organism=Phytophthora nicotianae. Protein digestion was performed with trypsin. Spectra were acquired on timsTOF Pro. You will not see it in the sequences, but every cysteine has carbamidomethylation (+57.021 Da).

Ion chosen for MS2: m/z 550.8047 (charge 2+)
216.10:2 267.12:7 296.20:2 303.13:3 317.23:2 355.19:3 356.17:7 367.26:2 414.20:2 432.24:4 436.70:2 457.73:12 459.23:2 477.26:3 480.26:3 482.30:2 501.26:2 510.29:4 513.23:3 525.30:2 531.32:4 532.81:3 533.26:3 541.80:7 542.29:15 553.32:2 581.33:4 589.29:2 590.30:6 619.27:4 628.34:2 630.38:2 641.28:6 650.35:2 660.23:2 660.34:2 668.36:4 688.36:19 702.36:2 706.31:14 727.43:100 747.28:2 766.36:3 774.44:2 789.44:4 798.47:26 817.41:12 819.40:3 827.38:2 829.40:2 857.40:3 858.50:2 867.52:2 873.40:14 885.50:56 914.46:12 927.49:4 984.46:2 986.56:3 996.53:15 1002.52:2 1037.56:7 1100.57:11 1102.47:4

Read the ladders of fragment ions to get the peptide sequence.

Given a precursor m/z of 550.8047 and a charge of 2+, the neutral mass equals 1099.595 Da.

With water plus a proton (19.018) as the starting point, the y ladder from the C-terminus reads:
y? 432.24: +413.22 = a gap that this step does not resolve
y? 531.32: +99.08 = V
y? 630.38: +99.06 = V
y? 727.43: +97.05 = P
y? 798.47: +71.04 = A
y? 885.50: +87.03 = S
y? 986.56: +101.06 = T
Remaining mass between the last y ion and MH+: 114.04 = N

Take a proton (1.007) as the start and read the b series from the N-terminus:
b2 216.10: +215.09 = perhaps N + T, or Q + S (order unknown)
b3 303.13: +87.03 = S

From these steps alone: NTSAPVV[413.22].

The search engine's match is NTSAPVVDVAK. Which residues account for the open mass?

413.22 Da is DVAK, whose residues add up to 413.227.
The peptide's calculated mass is 1099.587 Da.

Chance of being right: 99%
Ions assigned: y4 = 432.24, y5 +V = 531.32, y6 +V = 630.38, y7 +P = 727.43, y8 +A = 798.47, y9 +S = 885.50, y10 +T = 986.56, b2 +NT = 216.10, b3 +S = 303.13, b8-H2O = 766.36, parent-H2O²⁺ = 541.80, parent-NH3²⁺ = 542.29, internal PVVDV = 510.29, internal PVVDVA = 581.33